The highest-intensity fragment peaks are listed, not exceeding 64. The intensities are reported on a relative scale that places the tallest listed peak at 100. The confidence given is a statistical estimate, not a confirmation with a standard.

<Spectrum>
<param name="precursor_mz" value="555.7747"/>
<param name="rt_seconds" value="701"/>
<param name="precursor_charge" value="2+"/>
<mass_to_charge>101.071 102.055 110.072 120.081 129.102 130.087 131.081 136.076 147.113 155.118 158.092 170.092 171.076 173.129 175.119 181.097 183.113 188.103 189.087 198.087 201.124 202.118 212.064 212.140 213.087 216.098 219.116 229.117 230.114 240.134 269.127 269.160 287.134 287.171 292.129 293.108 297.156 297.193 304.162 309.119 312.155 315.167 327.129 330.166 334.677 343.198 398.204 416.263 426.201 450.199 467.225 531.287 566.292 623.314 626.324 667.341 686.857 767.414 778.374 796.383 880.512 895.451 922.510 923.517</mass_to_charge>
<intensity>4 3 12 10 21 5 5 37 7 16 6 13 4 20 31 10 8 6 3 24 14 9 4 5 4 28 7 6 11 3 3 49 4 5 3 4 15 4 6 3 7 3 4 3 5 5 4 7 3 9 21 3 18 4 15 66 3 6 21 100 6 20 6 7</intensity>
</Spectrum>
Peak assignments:
m/z 175.119: y1 +R
m/z 304.162: y2 +E
m/z 467.225: y3 +Y
m/z 566.292: y4 +V
m/z 667.341: y5 +T
m/z 796.383: y6 +E
m/z 895.451: y7 +V
m/z 216.098: b3 +GGT
m/z 315.167: b4 +V
m/z 158.092: y1-NH3
m/z 287.134: y2-NH3
m/z 450.199: y3-NH3
m/z 778.374: y6-H2O
m/z 198.087: b3-H2O
m/z 297.156: b4-H2O
m/z 426.201: b5-H2O
m/z 188.103: a3
m/z 287.171: a4
m/z 173.129: TV-CO internal
m/z 183.113: TV-H2O internal
m/z 201.124: TV internal
m/z 229.117: VE internal
m/z 312.155: TVE-H2O internal
m/z 330.166: TVE internal
m/z 102.055: imm. E
m/z 136.076: imm. Y
Leading candidate: GGTVETVYER
P(correct): 99%
Calculated monoisotopic mass: 1109.5353 Da; Error: -0.4 ppm; Bond coverage: 7 of 9; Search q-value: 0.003; Precursor neutral mass: 1109.535 Da; Cleavage: one end was not made by the enzyme

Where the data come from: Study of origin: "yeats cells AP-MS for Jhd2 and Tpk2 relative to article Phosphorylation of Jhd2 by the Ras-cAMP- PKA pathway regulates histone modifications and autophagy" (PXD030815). Source species: Saccharomyces cerevisiae. Conditions of this sample: material: affinity-purified protein complexes from cell lysate; medium: YPD rich medium; time: grown to OD600 1.0; extract: anti-FLAG or IgG bead affinity purification, on-bead trypsin digest. Enzyme: trypsin. Acquired on Q Exactive HF with HCD.